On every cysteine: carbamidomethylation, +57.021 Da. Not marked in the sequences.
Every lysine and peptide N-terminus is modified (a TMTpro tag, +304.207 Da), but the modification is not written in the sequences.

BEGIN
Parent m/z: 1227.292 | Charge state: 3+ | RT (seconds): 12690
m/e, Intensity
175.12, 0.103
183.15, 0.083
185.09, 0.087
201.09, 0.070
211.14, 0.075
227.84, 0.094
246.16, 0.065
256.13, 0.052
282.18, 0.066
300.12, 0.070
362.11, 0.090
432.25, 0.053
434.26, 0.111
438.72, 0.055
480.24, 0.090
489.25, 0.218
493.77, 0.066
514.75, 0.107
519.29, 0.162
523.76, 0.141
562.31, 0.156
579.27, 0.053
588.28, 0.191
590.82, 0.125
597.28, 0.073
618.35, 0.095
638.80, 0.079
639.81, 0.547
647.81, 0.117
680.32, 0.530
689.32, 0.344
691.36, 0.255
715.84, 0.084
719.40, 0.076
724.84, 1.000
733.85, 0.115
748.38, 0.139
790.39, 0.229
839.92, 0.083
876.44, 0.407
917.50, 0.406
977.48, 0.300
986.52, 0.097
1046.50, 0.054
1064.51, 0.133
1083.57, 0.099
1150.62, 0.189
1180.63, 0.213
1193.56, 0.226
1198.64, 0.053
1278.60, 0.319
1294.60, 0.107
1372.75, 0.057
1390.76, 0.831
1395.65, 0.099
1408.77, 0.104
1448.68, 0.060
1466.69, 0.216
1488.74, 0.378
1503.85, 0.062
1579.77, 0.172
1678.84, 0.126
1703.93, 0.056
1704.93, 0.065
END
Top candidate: EQEGQTSETTAIVSIAELPLPPS(+79.97)PTTVSSVAR
Est. probability: 99%
Other contenders: none
Theoretical neutral mass: 3678.8566 Da
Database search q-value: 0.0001
Neutral mass: 3678.854 Da
Order not fixed by the main ion series: S14-L18, P19-L20, P21-S23, P24-T25, S29-V30
Assigned peaks: 175.12 = y1, 183.15 = int(LP-CO), 201.09 = int(AE), 211.14 = int(LP), 246.16 = y2, 362.11 = int(PPS(+79.97)), 432.25 = y4, 434.26 = b1, 493.77 = y10-H3PO4(2+), 519.29 = y5, 562.31 = b2, 590.82 = y12-H3PO4(2+), 618.35 = y6, 639.81 = y12(2+), 691.36 = b3, 719.40 = y7, 748.38 = b4, 876.44 = b5, 917.50 = y9, 977.48 = b6, 986.52 = y10-H3PO4, 1046.50 = b7-H2O, 1064.51 = b7, 1083.57 = y11-H3PO4, 1180.63 = y12-H3PO4, 1193.56 = b8, 1278.60 = y12, 1294.60 = b9, 1390.76 = y14-H3PO4, 1395.65 = b10, 1448.68 = b11-H2O, 1466.69 = b11, 1488.74 = y14, 1503.85 = y15-H3PO4, 1579.77 = b12, 1678.84 = b13, 1703.93 = y17-H3PO4, 1704.93 = y17-H3PO4 iso1

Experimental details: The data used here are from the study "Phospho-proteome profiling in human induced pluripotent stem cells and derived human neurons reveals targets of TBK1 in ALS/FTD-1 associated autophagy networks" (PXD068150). The sample was obtained from Homo sapiens. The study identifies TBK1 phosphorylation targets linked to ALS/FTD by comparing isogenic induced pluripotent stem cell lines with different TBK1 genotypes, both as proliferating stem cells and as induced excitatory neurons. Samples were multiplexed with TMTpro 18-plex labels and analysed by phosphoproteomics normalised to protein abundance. Sample conditions: method: TMTpro 18-plex, Orbitrap HCD MS2. Peptides were produced with trypsin as the protease. Fragmentation used: HCD.